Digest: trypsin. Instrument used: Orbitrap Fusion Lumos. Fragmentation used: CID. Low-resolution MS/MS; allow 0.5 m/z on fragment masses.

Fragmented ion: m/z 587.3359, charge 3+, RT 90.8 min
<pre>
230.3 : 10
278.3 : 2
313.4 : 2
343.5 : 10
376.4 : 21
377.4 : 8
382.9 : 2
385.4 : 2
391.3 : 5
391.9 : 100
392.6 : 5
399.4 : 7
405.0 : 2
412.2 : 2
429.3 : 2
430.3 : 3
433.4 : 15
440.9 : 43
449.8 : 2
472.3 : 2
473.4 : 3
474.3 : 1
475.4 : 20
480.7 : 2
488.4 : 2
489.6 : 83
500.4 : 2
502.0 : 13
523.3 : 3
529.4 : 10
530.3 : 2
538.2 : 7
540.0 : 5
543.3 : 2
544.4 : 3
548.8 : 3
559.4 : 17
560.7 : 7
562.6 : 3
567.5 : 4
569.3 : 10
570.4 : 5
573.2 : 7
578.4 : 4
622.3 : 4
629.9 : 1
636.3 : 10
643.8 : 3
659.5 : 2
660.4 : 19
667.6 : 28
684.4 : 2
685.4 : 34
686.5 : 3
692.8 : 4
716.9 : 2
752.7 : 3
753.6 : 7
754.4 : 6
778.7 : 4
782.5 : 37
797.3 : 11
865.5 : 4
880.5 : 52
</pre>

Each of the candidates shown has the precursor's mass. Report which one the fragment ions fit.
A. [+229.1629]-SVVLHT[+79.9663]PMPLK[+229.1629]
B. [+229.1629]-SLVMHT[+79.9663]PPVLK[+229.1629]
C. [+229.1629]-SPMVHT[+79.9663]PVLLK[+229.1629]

B, sequence [+229.1629]-SLVMHT[+79.9663]PPVLK[+229.1629]. The b and y ions that match come to 6 for A, 14 for B and 7 for C.

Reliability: 99%
Peak annotations:
* 343.5 = y4^2+
* 376.4 = y1
* 377.4 = y1 isotope
* 391.9 = y5^2+
* 399.4 = b5^2+
* 430.3 = b2
* 433.4 = y6-98^2+
* 440.9 = b6-98^2+
* 502.0 = y7-98^2+
* 529.4 = b3
* 530.3 = b3 isotope
* 567.5 = y8-98^2+
* 636.3 = b9^2+
* 643.8 = b10-98^2+
* 660.4 = b4
* 667.6 = y4-18
* 685.4 = y4
* 686.5 = y4 isotope
* 692.8 = b10^2+
* 782.5 = y5
* 797.3 = b5
* 880.5 = b6-98